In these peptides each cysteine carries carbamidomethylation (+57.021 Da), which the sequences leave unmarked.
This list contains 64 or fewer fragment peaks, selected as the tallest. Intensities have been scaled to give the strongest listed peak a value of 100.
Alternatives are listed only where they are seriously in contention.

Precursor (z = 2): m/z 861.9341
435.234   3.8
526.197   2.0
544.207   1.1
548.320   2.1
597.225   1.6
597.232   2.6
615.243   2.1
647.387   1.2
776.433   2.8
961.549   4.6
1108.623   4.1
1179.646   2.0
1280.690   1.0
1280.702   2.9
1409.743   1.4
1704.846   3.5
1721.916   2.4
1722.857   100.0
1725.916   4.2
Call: (-17.03)-QAMETAFGKEVLPYR
Conf.: 99%
Modifications: cyclisation to pyroglutamate on the N-terminus | Explained intensity: 91% | Backbone bonds with an ion: 9 of 14 | Measured neutral mass: 1721.854 Da
Identified fragments: 435.234: y3 | 548.320: y4 | 647.387: y5 | 776.433: y6 | 961.549: y8 | 1108.623: y9 | 1179.646: y10 | 1280.702: y11 | 1409.743: y12 | 544.207: b5 | 615.243: b6 | 526.197: b5-H2O | 597.232: b6-H2O | 1722.857: precursor

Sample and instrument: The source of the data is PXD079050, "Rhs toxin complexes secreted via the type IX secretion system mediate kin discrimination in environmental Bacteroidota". Biological source: Chryseobacterium nematophagum. Overnight culture supernatants were filtered and proteins precipitated with TCA, then digested with trypsin by FASP. Peptides were run by nanoLC on a C18 Aurora column coupled to a timsTOF HT in DDA-PASEF mode. The sample: material: culture supernatant (secreted proteins); time: overnight culture; extract: TCA precipitation. Protein digestion was performed with trypsin. Acquisition instrument: timsTOF HT.